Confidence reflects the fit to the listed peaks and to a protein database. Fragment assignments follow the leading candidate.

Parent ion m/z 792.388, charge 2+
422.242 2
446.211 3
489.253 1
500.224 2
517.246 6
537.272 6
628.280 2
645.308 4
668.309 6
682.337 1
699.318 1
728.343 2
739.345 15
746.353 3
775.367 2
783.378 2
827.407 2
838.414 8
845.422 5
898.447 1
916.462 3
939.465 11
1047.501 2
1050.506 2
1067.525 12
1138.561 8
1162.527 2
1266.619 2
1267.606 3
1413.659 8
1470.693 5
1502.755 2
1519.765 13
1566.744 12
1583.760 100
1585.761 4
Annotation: 1583.760: p, 739.345: y6, 1067.525: y9, 939.465: y8, 838.414: y7, 1138.561: y10, 1413.659: y12, 668.309: y5, 537.272: y4, 517.246: b5, 845.422: b8, 645.308: b6, 916.462: b9, 746.353: b7, 446.211: b4, 1050.506: y9-NH3, 827.407: b8-H2O, 783.378: p-H2O++, 422.242: y3, 728.343: b7-H2O, 500.224: b5-NH3, 1047.501: b10, 1162.527: b11, 1266.619: y11, 628.280: b6-NH3, 898.447: b9-H2O, 489.253: a5
Matches:
1) LGM[Oxidation]QAQTVAMDFQK	0.99
Modified residues: oxidation on M3 | Monoisotopic mass: 1582.7483 Da | Explained intensity: 83% | Bonds covered: 10 of 13 | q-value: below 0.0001 | Order taken from the database: L1-G2, F12-K14

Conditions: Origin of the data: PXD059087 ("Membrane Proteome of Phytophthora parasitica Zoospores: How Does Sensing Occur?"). The biological source of the sample is Phytophthora nicotianae. Sample details: material: zoospore flagella membrane fraction; time: zoospore stage; medium: V8 liquid medium, then 2% water agar for 7 days, zoospores released in water; extract: membrane-enriched (Mem-PER), SDS-PAGE gel band in-gel tryptic digest. Protease: trypsin. The instrument was timsTOF Pro.